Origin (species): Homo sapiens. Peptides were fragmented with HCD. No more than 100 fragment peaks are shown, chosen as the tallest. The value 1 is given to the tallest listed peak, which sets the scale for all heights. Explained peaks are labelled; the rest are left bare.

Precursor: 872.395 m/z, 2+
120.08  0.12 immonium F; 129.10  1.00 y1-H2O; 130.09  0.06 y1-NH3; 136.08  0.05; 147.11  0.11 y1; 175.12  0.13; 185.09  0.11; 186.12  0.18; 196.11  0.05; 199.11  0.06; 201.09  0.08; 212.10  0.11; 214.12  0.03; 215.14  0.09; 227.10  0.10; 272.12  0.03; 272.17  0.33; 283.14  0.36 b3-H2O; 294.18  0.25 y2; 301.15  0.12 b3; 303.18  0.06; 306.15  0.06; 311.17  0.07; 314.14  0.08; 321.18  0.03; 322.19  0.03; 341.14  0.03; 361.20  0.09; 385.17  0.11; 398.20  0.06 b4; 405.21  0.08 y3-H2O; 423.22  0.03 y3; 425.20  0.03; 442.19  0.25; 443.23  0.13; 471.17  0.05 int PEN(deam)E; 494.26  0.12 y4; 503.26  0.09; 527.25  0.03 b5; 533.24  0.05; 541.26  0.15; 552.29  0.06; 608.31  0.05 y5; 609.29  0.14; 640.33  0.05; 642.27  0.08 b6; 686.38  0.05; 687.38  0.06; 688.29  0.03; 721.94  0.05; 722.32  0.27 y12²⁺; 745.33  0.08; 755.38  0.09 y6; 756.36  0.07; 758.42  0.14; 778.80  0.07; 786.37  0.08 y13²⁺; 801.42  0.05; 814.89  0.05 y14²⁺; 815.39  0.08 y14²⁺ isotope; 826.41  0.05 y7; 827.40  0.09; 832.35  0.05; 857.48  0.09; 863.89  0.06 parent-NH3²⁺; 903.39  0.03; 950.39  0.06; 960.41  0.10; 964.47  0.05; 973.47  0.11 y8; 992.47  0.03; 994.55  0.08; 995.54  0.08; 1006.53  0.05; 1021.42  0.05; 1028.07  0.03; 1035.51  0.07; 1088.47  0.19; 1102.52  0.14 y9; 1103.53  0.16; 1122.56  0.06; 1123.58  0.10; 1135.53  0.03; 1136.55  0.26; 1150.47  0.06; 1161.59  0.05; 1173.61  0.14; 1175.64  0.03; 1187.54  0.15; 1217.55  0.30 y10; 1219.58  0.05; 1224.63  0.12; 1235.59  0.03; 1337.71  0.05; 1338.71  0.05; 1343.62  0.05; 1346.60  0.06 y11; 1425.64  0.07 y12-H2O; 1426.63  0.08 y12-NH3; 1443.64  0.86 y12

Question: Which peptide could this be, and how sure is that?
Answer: DGKPEN(deam)EFAFNAEFK
Confidence: very high
Other possibilities: none

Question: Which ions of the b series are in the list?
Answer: b3, b4, b5 and b6.

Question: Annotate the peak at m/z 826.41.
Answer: The signal at m/z 826.41 corresponds to y7, namely the last 7 residues (AFNAEFK), charge 1+.

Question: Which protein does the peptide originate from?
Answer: Inorganic pyrophosphatase (PPA1, Q15181), residues 197 to 211.